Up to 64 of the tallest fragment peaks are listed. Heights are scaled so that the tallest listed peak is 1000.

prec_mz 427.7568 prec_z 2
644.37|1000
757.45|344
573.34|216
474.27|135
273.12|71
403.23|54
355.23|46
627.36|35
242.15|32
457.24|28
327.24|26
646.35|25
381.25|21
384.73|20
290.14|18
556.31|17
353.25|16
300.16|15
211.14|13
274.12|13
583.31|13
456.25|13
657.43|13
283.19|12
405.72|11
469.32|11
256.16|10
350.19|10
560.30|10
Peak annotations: 211.14: b_2; 242.15: int(AVA); 273.12: y_2-NH3; 290.14: y_2; 300.16: int(AID); 355.23: int(IAVA); 381.25: b_4; 403.23: y_3; 456.25: y_4-H2O; 457.24: y_4-NH3; 474.27: y_4; 556.31: y_5-NH3; 573.34: y_5; 644.37: y_6; 757.45: y_7
Plausible peptides: {"PIAVAIDR": "99%"}
Calculated monoisotopic mass: 853.5022 Da; Precursor mass error: -3.6 ppm; Matched intensity: 90%; Backbone bonds with an ion: 6 of 7; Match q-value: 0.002; Neutral mass: 853.499 Da; Peptide ends: one end was not made by the enzyme; Order not fixed by the main ion series: D7-R8

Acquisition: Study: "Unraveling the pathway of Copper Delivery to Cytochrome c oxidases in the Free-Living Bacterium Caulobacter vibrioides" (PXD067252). The specimen is from Caulobacter vibrioides NA1000. Experimental condition: strain: NA1000; material: whole cells. Proteolysis: trypsin. The instrument used was timsTOF Pro.